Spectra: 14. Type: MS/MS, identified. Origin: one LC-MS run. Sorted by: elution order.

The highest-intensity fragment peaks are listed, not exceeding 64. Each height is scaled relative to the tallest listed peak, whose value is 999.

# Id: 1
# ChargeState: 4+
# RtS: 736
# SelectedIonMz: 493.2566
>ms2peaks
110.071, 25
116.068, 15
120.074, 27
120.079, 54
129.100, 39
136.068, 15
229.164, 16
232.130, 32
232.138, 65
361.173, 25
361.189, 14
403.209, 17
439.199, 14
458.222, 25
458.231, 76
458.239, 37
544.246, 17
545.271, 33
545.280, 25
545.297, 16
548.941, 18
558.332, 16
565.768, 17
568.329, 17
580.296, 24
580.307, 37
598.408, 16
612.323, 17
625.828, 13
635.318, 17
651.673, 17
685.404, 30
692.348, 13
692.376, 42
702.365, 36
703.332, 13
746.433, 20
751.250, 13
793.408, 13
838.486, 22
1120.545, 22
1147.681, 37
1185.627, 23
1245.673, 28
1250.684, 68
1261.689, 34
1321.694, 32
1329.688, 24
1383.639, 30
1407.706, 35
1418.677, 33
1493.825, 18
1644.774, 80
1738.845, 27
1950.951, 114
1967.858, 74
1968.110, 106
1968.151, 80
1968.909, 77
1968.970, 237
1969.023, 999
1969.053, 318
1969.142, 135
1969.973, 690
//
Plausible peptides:
1) (ac)-SRRYDSRTTIFSPEGR (good)
Molecular formula: C83H132N28O28
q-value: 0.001
Precursor neutral mass: 1968.997 Da
Annotated peaks: 1969.973 p, 1250.684 y11, 232.138 y2, 120.079 Imm-F, 458.239 y4, 1407.706 b11-H2O, 545.271 y5, 1738.845 b14, 580.296 b14 3+, 403.209 y7 2+, 361.189 y3, 625.828 y11 2+, 703.332 b5-NH3, 692.348 y6

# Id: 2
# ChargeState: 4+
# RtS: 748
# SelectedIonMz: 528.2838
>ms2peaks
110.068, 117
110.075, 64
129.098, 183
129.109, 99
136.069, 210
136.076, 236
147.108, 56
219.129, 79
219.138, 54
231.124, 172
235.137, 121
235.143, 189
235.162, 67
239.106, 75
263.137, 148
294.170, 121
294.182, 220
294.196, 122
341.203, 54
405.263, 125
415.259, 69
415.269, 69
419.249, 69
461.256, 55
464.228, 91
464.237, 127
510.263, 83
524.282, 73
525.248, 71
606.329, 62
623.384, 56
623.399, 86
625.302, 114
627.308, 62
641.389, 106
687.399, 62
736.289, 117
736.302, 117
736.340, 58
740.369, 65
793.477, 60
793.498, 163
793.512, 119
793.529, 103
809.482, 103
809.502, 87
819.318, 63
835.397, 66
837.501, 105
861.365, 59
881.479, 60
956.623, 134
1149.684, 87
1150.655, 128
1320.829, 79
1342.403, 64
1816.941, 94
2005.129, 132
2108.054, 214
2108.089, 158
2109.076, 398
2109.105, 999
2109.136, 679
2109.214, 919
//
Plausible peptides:
1) PQTHYYAVAVVKKDTDFK (good)
Molecular formula: C98H148N24O28
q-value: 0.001
Precursor neutral mass: 2109.106 Da
Annotated peaks: 136.076 Imm-Y, 294.182 y2, 1150.655 y10, 625.302 y5, 1816.941 b16, 464.228 b4, 510.263 y4, 110.075 Imm-H, 606.329 b16 3+, 627.308 b5, 881.479 y7, 861.365 b7, 736.340 y6-NH3, 147.108 y1

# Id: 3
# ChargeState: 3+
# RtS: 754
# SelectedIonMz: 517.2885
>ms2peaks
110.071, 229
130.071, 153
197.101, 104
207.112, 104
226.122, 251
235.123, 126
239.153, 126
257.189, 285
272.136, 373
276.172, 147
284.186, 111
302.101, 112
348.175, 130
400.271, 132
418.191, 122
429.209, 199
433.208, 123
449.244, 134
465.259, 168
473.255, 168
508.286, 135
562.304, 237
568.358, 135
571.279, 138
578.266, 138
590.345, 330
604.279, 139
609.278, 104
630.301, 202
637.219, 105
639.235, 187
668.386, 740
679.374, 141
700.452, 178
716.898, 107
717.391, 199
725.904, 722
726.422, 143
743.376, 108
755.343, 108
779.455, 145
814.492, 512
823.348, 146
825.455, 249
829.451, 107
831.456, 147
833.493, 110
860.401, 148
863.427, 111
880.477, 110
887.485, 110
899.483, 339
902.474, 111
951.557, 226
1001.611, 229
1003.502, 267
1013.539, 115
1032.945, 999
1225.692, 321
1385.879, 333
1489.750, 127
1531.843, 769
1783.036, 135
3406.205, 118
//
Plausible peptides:
1) VDGVEVHNAKTKPR (firm)
Molecular formula: C66H112N22O21
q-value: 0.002
Precursor neutral mass: 1548.844 Da
Annotated peaks: 668.386 y12 2+, 725.904 y13 2+, 814.492 y7, 590.345 y10 2+, 110.071 Imm-H, 951.557 y8, 717.391 y13-NH3 2+, 700.452 y6, 679.374 b13-H2O 2+, 400.271 y3, 716.898 y13-H2O 2+

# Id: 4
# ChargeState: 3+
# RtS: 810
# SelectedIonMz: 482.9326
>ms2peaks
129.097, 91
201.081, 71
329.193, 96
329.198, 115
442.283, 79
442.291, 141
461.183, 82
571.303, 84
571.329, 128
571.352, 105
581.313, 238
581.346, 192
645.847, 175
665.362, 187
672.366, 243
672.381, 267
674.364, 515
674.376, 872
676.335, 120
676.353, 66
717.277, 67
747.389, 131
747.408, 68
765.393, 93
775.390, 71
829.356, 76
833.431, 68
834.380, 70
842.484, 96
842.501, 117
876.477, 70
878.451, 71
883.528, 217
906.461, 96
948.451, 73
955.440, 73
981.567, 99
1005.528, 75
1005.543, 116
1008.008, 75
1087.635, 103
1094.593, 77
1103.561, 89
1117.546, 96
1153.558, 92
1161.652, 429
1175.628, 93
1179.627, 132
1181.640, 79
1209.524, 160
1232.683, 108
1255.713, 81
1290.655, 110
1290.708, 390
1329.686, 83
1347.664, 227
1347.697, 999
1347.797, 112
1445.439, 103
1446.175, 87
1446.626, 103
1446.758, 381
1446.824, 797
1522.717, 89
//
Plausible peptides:
1) VGEYRAVTELGRP (firm)
Molecular formula: C63H103N19O20
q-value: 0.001
Precursor neutral mass: 1445.776 Da
Annotated peaks: 1347.697 y12, 674.364 y12 2+, 1161.652 y10, 672.366 y6, 581.313 y10 2+, 665.362 y12-H2O 2+, 645.847 y11 2+, 571.329 y5, 676.335 b6, 1290.655 y11, 981.567 y9-NH3, 842.484 y8, 329.193 y3, 1175.628 b11, 1329.686 y12-H2O, 442.283 y4, 1005.528 b9, 775.390 b7, 876.477 b8

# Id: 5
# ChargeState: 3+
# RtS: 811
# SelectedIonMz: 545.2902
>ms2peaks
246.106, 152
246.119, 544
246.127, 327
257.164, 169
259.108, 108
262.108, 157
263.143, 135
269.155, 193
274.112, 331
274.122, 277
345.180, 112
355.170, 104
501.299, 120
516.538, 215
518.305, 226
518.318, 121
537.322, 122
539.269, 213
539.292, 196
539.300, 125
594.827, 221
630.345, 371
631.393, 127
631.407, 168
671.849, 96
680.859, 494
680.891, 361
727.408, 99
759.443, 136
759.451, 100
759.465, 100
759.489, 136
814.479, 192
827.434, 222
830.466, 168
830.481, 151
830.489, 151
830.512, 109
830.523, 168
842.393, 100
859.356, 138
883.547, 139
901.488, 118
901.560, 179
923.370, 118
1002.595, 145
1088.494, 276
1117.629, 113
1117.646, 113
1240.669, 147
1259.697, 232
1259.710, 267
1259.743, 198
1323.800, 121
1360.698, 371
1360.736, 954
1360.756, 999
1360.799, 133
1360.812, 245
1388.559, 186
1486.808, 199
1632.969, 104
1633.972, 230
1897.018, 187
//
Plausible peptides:
1) SWTAADTAAQISKRK (good)
Molecular formula: C70H116N22O23
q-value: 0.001
Precursor neutral mass: 1632.849 Da
Annotated peaks: 1360.756 y13, 630.345 y12 2+, 680.891 y13 2+, 246.127 a2, 274.122 b2, 1259.710 y12, 594.827 y11 2+, 539.292 p-H2O 3+, 901.560 y8, 830.523 y7, 631.407 y5, 1002.595 y9, 883.547 y8-H2O, 759.489 y6, 501.299 y4-NH3, 1117.629 y10, 671.849 y13-H2O 2+

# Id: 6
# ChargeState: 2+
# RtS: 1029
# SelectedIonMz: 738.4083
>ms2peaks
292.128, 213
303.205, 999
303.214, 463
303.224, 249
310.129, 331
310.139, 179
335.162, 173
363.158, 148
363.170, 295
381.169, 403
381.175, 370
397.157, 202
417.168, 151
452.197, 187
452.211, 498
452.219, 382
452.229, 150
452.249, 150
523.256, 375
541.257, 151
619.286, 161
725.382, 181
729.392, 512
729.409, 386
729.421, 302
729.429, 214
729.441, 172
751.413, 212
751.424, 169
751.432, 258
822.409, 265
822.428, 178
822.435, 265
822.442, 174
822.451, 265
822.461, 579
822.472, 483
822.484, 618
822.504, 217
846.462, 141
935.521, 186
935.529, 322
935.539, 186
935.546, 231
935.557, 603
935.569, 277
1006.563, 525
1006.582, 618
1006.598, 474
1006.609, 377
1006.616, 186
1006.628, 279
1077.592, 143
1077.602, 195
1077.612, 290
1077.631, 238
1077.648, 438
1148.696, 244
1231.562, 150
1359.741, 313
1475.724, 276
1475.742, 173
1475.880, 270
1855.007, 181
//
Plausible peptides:
1) EPTAAAIAYGLDKR (good)
Molecular formula: C65H106N18O21
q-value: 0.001
Precursor neutral mass: 1474.802 Da
Annotated peaks: 1006.563 y9, 729.392 p-H2O 2+, 452.211 b5-H2O, 303.214 y2, 523.256 b6-H2O, 381.175 b4-H2O, 935.529 y8, 822.451 y7, 292.128 int. AYG, 751.413 y6, 1077.602 y10, 725.382 b8, 310.139 b3-H2O, 541.257 b6

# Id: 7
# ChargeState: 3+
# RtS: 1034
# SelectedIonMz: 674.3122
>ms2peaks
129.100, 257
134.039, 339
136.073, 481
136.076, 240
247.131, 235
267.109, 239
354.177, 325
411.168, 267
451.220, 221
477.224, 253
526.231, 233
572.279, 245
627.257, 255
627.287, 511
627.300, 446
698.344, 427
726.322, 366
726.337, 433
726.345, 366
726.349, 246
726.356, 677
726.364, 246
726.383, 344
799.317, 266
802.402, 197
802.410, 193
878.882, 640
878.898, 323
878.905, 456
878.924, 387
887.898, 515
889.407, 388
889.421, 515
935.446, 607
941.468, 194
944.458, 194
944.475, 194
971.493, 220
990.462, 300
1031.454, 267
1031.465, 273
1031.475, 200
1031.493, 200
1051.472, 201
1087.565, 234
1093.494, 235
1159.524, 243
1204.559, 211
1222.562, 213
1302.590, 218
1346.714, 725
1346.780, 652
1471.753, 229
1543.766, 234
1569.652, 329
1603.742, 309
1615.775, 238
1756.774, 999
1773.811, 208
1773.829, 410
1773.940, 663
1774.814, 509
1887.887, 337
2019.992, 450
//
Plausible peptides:
1) TPQQGDVYTCQVEHTSLD (good)
Molecular formula: C84H129N23O33S
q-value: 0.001
Precursor neutral mass: 2019.915 Da
Annotated peaks: 1756.774 b16-H2O, 878.882 b16-H2O 2+, 935.446 b17-H2O 2+, 887.898 b16 2+, 627.287 b6, 1774.814 b16, 889.407 b8, 726.345 b7, 1887.887 b17, 1569.652 b14-NH3, 354.177 int. PQQ, 990.462 b9, 1031.454 y9, 572.279 y5, 136.076 Imm-Y, 1093.494 b10, 247.131 y2, 526.231 int. PQQGD, 1302.590 b12-H2O, 944.458 b17 2+

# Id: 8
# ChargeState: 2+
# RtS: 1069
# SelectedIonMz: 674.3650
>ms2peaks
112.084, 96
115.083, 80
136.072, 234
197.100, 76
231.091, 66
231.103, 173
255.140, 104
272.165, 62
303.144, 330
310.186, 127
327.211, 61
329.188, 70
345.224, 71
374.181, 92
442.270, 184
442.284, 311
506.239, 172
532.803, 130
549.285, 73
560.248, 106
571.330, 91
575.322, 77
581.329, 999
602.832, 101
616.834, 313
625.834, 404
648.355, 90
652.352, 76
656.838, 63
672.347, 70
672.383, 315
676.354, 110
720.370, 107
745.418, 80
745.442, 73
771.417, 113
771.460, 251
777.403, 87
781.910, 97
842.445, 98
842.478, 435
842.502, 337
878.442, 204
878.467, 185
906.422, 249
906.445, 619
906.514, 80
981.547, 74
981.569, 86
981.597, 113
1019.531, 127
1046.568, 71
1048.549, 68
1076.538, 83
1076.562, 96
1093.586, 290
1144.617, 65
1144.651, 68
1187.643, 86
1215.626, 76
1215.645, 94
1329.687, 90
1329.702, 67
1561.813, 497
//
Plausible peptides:
1) GEYRAVTELGRP (firm)
Molecular formula: C58H94N18O19
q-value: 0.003
Precursor neutral mass: 1346.715 Da
Annotated peaks: 581.329 y10 2+, 842.478 y8, 672.383 y6, 616.834 b11 2+, 442.284 y4, 906.422 b8, 878.442 a8, 506.239 b4, 1019.531 b9, 771.417 y7, 676.354 b6, 560.248 b5-NH3, 255.140 y2-NH3, 571.330 y5, 648.355 a6, 777.403 b7, 1076.538 b10, 1215.626 b11-NH3, 981.547 y9-NH3, 329.188 y3, 1048.549 a10, 1144.617 y10-NH3, 272.165 y2

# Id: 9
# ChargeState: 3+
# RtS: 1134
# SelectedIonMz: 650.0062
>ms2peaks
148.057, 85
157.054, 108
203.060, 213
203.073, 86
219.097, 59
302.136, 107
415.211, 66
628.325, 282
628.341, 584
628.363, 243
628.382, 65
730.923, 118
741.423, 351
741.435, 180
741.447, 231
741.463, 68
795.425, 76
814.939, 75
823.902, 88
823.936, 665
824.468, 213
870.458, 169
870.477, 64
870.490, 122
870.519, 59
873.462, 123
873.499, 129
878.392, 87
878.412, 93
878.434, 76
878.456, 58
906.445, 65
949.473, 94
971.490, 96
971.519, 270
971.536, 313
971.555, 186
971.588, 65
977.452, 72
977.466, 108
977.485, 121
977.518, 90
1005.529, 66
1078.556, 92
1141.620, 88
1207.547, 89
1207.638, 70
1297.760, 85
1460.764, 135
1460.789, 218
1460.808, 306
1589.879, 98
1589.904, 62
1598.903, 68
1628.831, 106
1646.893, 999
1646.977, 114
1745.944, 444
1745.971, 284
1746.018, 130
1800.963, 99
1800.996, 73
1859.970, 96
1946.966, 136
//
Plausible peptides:
1) SDVGEYRAVTELGRPVAE (firm)
Molecular formula: C83H134N24O30
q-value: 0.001
Precursor neutral mass: 1946.997 Da
Annotated peaks: 1646.893 y15, 823.936 y15 2+, 628.341 y6, 1745.944 y16, 741.423 y7, 971.519 y9, 1460.789 y13, 203.060 b2, 873.462 y16 2+, 730.923 y13 2+, 977.466 b9, 302.136 b3, 1628.831 y15-H2O, 1800.963 b17, 1589.879 y14, 949.473 a9, 1078.556 b10, 1207.547 b11, 1141.620 y11, 878.392 b8, 1297.760 y12, 148.057 y1, 795.425 y14 2+, 814.939 y15-H2O 2+, 415.211 y4, 870.477 y8, 219.097 y2

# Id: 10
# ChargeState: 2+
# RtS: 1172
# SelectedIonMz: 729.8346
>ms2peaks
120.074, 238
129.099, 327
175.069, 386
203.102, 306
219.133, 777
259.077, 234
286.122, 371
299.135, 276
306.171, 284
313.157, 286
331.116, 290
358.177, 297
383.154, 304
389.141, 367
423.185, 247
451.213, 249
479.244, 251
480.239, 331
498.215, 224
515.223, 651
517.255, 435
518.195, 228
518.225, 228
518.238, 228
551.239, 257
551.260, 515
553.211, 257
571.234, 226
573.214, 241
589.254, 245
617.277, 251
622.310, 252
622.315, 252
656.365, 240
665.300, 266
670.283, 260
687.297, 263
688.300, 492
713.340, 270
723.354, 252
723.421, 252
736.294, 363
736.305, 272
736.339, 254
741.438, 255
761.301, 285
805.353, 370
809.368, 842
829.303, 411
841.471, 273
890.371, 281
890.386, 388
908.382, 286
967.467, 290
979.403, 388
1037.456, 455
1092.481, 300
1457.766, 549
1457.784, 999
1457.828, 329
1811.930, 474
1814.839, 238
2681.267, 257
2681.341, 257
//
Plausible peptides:
1) FEQEMATAASSSSL (good)
Molecular formula: C60H95N15O25S
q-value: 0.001
Precursor neutral mass: 1457.655 Da
Annotated peaks: 219.133 y2, 551.260 y6, 979.403 b9, 736.294 b6, 480.239 y5, 908.382 b8, 306.171 y3, 890.371 b8-H2O, 622.310 y7, 723.354 y8

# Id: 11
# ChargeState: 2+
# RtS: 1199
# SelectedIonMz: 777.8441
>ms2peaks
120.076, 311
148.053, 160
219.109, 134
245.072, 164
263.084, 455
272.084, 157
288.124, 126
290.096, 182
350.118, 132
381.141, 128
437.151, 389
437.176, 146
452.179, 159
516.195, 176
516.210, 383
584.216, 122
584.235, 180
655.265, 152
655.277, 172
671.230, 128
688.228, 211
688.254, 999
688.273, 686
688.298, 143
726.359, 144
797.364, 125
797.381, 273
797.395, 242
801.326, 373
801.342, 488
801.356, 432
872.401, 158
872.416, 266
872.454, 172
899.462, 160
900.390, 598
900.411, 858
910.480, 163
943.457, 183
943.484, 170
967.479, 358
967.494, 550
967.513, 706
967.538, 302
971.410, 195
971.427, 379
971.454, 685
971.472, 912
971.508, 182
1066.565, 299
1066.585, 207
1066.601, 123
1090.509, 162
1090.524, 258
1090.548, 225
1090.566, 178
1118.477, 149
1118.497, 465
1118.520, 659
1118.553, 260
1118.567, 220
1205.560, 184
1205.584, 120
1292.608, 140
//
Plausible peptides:
1) RDEDGDLVAFSSDE (firm)
Molecular formula: C63H95N17O29
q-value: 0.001
Precursor neutral mass: 1553.674 Da
Annotated peaks: 688.254 b6, 900.411 b8, 971.454 b9, 1118.520 b10, 801.342 b7, 263.084 y2, 437.151 y4, 516.210 b4, 872.416 a8, 1090.524 a10, 1205.560 b11, 943.457 a9, 290.096 int. SSD, 245.072 y2-H2O, 655.265 y6, 437.176 int. FSSD, 1292.608 b12, 350.118 y3, 671.230 b6-NH3, 584.216 y5

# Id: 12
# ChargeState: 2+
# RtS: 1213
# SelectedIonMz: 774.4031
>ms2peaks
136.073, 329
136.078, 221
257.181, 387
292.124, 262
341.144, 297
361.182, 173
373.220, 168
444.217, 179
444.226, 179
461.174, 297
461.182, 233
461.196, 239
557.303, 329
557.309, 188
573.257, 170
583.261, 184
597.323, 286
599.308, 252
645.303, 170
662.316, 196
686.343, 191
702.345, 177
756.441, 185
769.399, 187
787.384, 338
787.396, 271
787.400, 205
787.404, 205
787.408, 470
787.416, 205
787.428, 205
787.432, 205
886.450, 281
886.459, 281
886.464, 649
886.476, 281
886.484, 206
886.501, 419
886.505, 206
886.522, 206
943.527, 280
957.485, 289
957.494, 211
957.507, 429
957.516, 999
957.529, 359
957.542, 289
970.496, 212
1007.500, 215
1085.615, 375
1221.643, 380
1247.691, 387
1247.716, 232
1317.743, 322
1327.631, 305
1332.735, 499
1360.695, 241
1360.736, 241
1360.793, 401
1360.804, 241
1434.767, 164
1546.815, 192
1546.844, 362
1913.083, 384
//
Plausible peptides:
1) LGEYQAVTELGRPD (good)
Molecular formula: C67H106N18O24
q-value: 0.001
Precursor neutral mass: 1546.792 Da
Annotated peaks: 886.464 y8, 557.303 y5, 787.396 y7, 136.078 Imm-Y, 957.494 y9, 662.316 b6, 686.343 y6, 769.399 y7-H2O, 444.217 y4, 573.257 b5-H2O, 645.303 b6-NH3

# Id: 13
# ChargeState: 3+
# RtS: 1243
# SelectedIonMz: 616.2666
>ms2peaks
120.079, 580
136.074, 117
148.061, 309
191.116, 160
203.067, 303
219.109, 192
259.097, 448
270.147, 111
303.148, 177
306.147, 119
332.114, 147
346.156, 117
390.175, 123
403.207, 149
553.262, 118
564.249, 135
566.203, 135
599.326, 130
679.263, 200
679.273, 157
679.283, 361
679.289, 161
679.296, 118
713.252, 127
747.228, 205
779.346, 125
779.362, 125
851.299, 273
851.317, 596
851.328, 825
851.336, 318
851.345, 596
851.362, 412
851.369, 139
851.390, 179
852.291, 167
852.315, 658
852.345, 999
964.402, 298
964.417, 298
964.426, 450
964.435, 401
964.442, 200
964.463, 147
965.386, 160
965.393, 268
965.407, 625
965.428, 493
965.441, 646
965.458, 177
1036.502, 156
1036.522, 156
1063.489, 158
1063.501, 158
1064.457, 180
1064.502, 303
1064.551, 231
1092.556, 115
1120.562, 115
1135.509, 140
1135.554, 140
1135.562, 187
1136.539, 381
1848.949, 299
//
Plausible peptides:
1) YRDEDGDLVAFSSDEE (firm)
Molecular formula: C77H111N19O34
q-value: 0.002
Precursor neutral mass: 1845.778 Da
Annotated peaks: 851.317 b7, 120.079 Imm-F, 259.097 y2-H2O, 148.061 y1, 964.402 b8, 303.148 b2-NH3, 1063.489 b9, 679.273 b5, 566.203 y5, 564.249 b4, 713.252 y6, 136.074 Imm-Y

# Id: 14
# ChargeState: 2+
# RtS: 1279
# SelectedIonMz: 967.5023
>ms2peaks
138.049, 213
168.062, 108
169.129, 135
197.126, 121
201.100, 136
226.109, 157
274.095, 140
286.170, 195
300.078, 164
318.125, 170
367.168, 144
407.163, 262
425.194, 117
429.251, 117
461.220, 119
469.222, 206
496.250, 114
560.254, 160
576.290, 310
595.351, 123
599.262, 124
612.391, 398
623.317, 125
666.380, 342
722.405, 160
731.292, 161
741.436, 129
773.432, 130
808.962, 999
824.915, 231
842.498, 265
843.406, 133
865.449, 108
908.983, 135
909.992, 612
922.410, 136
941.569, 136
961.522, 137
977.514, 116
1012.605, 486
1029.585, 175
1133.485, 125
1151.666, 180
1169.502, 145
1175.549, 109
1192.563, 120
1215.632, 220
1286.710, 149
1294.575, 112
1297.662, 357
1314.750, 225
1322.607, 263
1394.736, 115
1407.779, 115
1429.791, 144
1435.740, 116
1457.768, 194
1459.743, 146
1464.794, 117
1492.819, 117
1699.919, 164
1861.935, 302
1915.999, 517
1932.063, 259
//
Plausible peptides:
1) DSDVGEYRAVTELGRPVA (firm)
Molecular formula: C82H132N24O30
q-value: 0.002
Precursor neutral mass: 1932.990 Da
Annotated peaks: 808.962 y15 2+, 909.992 y17 2+, 1012.605 y10, 612.391 y6, 666.380 y12 2+, 842.498 y8, 1322.607 b12, 824.915 b15 2+, 1314.750 y12-NH3, 1151.666 y11-NH3, 300.078 b3-H2O, 722.405 y13-NH3 2+, 941.569 y9, 922.410 b8, 741.436 y7, 595.351 y6-NH3, 1435.740 b13, 1175.549 b11-H2O

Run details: organism=Homo sapiens. Conditions of this sample: run type: fraction series; strain: IHW09075; material: HLA-homozygous B lymphoblastoid cells; medium: RPMI with 15% fetal bovine serum and sodium pyruvate; extract: HLA-DQ-bound peptides (SPVL3 antibody affinity eluate); fraction: RP-HPLC fraction 20. Protease: none. Instrument = TripleTOF 5600.